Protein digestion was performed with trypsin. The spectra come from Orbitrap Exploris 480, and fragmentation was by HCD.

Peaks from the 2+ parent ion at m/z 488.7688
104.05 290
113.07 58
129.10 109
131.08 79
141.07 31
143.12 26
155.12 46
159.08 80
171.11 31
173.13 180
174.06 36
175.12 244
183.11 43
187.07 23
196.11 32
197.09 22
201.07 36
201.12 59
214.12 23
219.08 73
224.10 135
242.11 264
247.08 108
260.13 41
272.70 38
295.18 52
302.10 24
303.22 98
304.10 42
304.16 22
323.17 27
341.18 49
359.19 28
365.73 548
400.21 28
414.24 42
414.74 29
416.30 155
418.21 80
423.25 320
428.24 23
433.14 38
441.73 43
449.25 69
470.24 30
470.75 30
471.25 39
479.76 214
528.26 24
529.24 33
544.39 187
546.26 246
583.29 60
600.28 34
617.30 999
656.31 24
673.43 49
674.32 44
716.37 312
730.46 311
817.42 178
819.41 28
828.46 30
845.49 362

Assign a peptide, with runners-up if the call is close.
MDGEKIKR, firm

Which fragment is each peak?
175.12 -> y1 | 303.22 -> y2 | 416.30 -> y3 | 544.39 -> y4 | 272.70 -> y4^2 | 673.43 -> y5 | 730.46 -> y6 | 365.73 -> y6^2 | 845.49 -> y7 | 423.25 -> y7^2 | 247.08 -> b2 | 304.10 -> b3 | 433.14 -> b4 | 674.32 -> b6 | 828.46 -> y7-17 | 414.24 -> y7-18^2 | 414.74 -> y7-17^2 | 656.31 -> b6-18 | 219.08 -> a2 | 479.76 -> parent-18^2 | 187.07 -> int. GE | 302.10 -> int. DGE | 104.05 -> immonium M
Looks chimeric with: GTTVAQNER, 2+, precursor 488.25. Ions: 159.08 -> b2 | 260.13 -> b3 | 304.16 -> y2 | 418.21 -> y3 | 546.26 -> y4 | 617.30 -> y5 | 716.37 -> y6 | 817.42 -> y7